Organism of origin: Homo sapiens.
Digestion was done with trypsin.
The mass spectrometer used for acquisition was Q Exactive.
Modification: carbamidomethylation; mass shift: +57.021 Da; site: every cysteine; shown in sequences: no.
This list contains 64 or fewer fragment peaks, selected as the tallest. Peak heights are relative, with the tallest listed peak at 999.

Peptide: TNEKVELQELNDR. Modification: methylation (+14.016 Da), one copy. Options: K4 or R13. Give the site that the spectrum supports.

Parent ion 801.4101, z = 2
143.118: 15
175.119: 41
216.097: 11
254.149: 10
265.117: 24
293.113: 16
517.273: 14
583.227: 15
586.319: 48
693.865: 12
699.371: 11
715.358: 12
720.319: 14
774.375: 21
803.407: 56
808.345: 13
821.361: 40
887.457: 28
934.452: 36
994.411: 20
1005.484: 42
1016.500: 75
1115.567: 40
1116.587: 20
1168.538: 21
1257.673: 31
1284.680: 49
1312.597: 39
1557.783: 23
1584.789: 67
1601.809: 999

The evidence from y1+ at 175.119, b5+ at 586.319 and y8+ at 1016.500 fits K4 and not R13. The modification resides on K4; written in full, TNEK(me)VELQELNDR.

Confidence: strong
Peak annotations:
1601.809	prec+
1016.500	y8+
586.319	b5+
175.119	y1+
1115.567	y9+
1257.673	y10+
887.457	y7+
774.375	y6+
517.273	y4+
715.358	b6+
693.865	y11++
216.097	b2+